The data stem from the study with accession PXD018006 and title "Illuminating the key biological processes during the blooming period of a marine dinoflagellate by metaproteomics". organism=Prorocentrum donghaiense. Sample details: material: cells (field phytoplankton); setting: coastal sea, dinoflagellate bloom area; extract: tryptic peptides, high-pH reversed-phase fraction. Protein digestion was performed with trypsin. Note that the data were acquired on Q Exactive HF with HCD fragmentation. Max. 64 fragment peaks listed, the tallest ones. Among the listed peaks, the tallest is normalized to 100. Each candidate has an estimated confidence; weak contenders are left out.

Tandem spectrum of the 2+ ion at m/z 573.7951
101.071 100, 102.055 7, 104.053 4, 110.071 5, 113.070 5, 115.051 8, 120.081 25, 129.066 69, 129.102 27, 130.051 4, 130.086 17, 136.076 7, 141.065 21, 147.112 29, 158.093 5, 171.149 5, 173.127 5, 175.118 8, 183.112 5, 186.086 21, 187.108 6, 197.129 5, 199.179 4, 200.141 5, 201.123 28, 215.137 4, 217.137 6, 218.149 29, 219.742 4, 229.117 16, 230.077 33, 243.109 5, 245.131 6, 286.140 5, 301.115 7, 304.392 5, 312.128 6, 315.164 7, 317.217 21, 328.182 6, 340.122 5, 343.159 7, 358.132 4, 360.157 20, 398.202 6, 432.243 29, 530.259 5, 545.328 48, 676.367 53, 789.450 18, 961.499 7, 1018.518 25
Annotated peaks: {"101.071": "a(2)", "104.053": "Imm-M", "115.051": "int GG", "129.066": "b(2)", "129.102": "y(1)-H2O", "130.086": "y(1)-NH3", "147.112": "y(1)", "158.093": "a(3)", "186.086": "b(3)", "201.123": "y(2)-NH3", "217.137": "int LM-CO", "218.149": "y(2)", "229.117": "int DL", "230.077": "int GGD", "243.109": "b(4)", "245.131": "int LM", "286.140": "int GDL", "301.115": "int AGGD", "317.217": "y(3)", "328.182": "int LDV", "340.122": "b(5)-H2O", "343.159": "int GGDL", "358.132": "b(5)", "360.157": "int DLM", "432.243": "y(4)", "545.328": "y(5)", "676.367": "y(6)", "789.450": "y(7)", "961.499": "y(9)", "1018.518": "y(10)"}
Ranking: {"GAGGDLMLDVAK": 0.99}
Chemical formula: C48H83N13O17S | Matched intensity: 81% | Cleavages seen: 10 of 11 | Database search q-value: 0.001 | Neutral mass: 1145.576 Da | Order not fixed by the main ion series: G1-A2